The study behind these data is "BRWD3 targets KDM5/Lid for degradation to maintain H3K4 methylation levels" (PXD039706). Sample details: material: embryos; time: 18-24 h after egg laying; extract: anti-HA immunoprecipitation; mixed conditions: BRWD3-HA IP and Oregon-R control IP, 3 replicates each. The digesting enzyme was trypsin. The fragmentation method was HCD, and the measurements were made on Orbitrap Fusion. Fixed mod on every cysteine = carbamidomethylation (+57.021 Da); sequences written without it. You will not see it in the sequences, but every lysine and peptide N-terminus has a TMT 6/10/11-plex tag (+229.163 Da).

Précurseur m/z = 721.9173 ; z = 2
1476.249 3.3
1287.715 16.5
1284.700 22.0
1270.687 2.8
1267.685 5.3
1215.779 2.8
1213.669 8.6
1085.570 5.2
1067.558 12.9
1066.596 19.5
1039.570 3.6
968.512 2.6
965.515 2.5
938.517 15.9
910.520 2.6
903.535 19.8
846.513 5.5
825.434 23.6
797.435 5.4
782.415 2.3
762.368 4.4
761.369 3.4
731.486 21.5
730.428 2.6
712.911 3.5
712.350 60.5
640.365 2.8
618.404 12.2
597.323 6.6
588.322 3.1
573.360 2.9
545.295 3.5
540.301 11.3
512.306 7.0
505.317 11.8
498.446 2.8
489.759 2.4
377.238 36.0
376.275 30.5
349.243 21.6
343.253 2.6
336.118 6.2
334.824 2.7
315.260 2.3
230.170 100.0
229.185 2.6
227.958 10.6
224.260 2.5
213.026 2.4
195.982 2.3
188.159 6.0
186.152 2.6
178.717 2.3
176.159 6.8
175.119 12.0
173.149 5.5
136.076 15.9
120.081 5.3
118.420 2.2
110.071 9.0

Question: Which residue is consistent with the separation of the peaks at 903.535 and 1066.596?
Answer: Spacing 163.061 -> tyrosine (Y), residue mass 163.063.

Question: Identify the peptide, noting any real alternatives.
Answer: FYGDLLEK (99%)

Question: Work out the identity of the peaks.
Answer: 120.081 [immonium F], 136.076 [immonium Y], 230.170 [cleaved tag], 336.118 [internal YGD], 349.243 [a1], 376.275 [y1], 377.238 [b1], 505.317 [y2], 512.306 [a2], 540.301 [b2], 597.323 [b3], 618.404 [y3], 712.350 [b4], 712.911 [prec-H2O++], 731.486 [y4], 797.435 [a5], 825.434 [b5], 846.513 [y5], 903.535 [y6], 910.520 [a6], 938.517 [b6], 1039.570 [a7], 1066.596 [y7], 1067.558 [b7]

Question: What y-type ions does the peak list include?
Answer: y1, y2, y3, y4, y5, y6 and y7.

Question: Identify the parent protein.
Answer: Probable ATP-dependent RNA helicase DDX23 (Dmel\CG10333, Q9VJ74), residues 322 to 329 (other genes whose proteins hold it: 1).

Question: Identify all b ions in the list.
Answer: b1, b2, b3, b4, b5, b6 and b7.